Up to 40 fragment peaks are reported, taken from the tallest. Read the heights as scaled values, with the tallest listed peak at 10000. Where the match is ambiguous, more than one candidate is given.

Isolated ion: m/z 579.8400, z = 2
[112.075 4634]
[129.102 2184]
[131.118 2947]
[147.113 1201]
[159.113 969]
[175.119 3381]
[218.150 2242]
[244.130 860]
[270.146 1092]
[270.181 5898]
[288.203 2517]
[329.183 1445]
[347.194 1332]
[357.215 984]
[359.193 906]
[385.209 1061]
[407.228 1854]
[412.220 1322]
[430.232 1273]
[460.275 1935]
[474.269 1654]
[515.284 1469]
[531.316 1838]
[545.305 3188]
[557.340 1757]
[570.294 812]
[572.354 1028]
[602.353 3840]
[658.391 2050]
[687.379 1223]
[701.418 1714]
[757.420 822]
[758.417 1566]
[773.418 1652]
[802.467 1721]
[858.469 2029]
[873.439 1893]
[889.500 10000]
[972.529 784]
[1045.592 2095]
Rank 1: LK(+27.99)STVAALEAK
Conf.: fairly high, 90%
Elemental formula: C51H91N13O17; Precursor error: -0.1 ppm; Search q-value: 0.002; Species: Mus musculus; Residues the ladder does not order: none
Explained peaks: 129.102 -> y1-H2O, 147.113 -> y1, 218.150 -> y2, 244.130 -> internal K(+27.99)S, 270.181 -> b2, 329.183 -> y3-H2O, 347.194 -> y3, 357.215 -> b3, 359.193 -> internal STVA, 385.209 -> internal AALE, 460.275 -> y4, 531.316 -> y5, 602.353 -> y6, 701.418 -> y7, 802.467 -> y8, 889.500 -> y9, 1045.592 -> y10

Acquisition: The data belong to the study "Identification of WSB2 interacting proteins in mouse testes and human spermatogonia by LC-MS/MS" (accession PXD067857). Species listed for the study: Homo sapiens and Mus musculus. Sample details: material: testis lysate; treatment: anti-WSB2 pull-down. Proteins were cut into peptides with trypsin. Measurements were performed with Orbitrap Fusion Lumos as the instrument. The peak lists were processed by MaxQuant, which moves fragments of known charge to their 1+ m/z.